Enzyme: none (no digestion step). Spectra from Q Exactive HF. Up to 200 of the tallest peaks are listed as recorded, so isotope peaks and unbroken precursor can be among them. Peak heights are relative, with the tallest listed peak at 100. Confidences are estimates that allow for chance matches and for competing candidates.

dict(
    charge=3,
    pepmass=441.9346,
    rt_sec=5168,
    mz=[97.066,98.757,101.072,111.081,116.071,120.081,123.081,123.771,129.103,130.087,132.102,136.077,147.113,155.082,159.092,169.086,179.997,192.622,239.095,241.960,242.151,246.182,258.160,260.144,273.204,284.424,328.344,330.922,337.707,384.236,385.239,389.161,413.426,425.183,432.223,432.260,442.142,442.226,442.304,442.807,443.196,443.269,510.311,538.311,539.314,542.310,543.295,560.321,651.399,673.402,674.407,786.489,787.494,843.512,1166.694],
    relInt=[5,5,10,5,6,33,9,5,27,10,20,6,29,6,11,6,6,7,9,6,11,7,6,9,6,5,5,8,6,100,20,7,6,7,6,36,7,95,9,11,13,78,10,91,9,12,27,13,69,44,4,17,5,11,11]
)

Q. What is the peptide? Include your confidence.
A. RVQPGLLQWVK
Confidence in the match: confident, 99%
Alternatives: nothing close

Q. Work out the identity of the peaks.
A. y1 = 147.113; y2 = 246.182; y3 = 432.260; y4 = 560.321; y5 = 673.402; y6 = 786.489; y7 = 843.512; b3 = 384.236; b3++ = 192.622; b5 = 538.311; b6 = 651.399; y1-H2O = 129.103; y1-NH3 = 130.087; y4-H2O = 542.310; y4-NH3 = 543.295; b2-NH3++ = 120.081; internal PG = 155.082; internal LQ = 242.151; Imm-Q = 101.072; Imm-W = 159.092; b3 isotope = 385.239; b5 isotope = 539.314; y5 isotope = 674.407; y6 isotope = 787.494

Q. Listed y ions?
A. y1, y2, y3, y4, y5, y6 and y7.

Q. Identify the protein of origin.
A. Dermokine (DMKN, Q6E0U4), residues 464 to 474.

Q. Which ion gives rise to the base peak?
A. m/z 384.236 is assigned as b3, that is, the first 3 residues (RVQ), charge 1+.

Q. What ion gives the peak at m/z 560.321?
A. At m/z 560.321 the ion is y4, which denotes the last 4 residues (QWVK), charge 1+.